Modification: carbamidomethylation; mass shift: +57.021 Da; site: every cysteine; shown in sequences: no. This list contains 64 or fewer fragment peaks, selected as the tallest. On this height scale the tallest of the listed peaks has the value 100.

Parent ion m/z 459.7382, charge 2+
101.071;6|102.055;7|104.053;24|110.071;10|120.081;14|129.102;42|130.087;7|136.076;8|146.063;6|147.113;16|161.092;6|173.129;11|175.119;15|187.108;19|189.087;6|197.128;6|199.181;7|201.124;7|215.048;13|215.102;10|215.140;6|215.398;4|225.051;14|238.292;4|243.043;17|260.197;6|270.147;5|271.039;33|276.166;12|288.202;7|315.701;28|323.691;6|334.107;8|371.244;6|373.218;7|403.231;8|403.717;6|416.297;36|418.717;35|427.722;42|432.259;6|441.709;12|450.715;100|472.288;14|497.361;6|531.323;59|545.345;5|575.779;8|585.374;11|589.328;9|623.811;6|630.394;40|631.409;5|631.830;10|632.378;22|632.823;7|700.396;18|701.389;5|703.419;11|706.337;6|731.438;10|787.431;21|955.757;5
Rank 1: MSDLTPVR - high, 90%
Modifications: none | Matched intensity: 13% | Measured neutral mass: 917.462 Da | Order taken from the database: P6-V7
Identified fragments:
y_1: 175.119
y_3: 371.244
y_4: 472.288
y_5: 585.374
y_6: 700.396
y_7: 787.431
b_3: 334.107
M immonium: 104.053

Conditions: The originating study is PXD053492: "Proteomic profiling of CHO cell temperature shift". The origin of the sample is Cricetulus griseus. The sample: strain: CHO-K1 (monoclonal antibody producing); material: cells; medium: SFM-II; treatment: temperature shift to 31 °C. Digestion was done with trypsin. Fragment spectra were generated by HCD and measured on Orbitrap Eclipse.